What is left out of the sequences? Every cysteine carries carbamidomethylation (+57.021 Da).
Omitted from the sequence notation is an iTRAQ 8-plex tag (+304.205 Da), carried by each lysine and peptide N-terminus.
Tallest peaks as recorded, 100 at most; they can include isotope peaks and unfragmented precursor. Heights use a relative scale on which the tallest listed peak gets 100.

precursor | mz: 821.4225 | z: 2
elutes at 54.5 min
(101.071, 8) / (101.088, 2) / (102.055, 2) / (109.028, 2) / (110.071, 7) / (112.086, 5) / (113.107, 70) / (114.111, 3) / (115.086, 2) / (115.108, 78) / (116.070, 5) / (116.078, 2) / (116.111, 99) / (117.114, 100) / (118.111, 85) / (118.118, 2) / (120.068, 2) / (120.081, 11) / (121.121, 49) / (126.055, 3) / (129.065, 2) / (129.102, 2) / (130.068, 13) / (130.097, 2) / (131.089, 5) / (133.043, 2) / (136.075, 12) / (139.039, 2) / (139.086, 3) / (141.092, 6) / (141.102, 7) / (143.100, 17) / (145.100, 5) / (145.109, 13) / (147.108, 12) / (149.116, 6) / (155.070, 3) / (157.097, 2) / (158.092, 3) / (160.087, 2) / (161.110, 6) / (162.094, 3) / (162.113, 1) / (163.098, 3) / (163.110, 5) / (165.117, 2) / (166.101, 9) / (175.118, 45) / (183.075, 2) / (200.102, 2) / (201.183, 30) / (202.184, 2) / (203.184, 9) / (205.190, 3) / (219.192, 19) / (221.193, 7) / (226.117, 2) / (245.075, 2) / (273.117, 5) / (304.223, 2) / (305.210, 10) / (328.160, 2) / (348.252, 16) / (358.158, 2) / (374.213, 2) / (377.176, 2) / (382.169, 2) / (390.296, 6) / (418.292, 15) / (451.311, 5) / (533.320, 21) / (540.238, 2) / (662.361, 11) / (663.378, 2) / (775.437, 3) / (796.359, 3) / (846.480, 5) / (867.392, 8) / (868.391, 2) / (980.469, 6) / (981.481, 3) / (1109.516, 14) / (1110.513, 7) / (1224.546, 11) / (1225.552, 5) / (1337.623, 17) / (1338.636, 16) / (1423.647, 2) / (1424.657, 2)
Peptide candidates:
1. LDELAQQYSDR: 99%
Elemental formula: C63[13C]7H112N19[15N]O25
Calculated mass: 1640.8313 Da
Intensity explained: 69%
Bond coverage: 8 of 10
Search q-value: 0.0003
Source protein: AT05857p (TrxT-RA, C8VV89)
Protein positions: 56-66
Protein's organism: Drosophila melanogaster
Fragment assignments: y1 175.118, y3 377.176, y4 540.238, y6 796.359, y7 867.392, y8 980.469, y9 1109.516, y10 1224.546, b1 418.292, b2 533.320, b3 662.361, b4 775.437, b5 846.480, y1-17 158.092, y2-17 273.117, a1 390.296, int AQQ 328.160, int DEL 358.158, Imm-Q 101.071, Imm-E 102.055, Imm-R-17 112.086, Imm-Y 136.075, whole tag 305.210, reporter ion 113.107, reporter ion 114.111, reporter ion 115.108, reporter ion 116.111, reporter ion 117.114, reporter ion 118.111, reporter ion 118.118, reporter ion 121.121, y7 13C 868.391, y8 13C 981.481, y9 13C 1110.513, y10 13C 1225.552

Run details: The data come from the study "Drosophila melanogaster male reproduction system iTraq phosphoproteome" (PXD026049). The sample was sourced from Drosophila melanogaster. Experimental condition: material: male reproductive system (testis, accessory gland, ejaculatory duct, ejaculatory bulb); extract: TiO2 phosphopeptide enrichment; mixed conditions: Wolbachia wMel-infected and uninfected males, 3 replicates each. Proteins were subjected to digestion with trypsin. Spectra were recorded on Q Exactive HF using HCD fragmentation.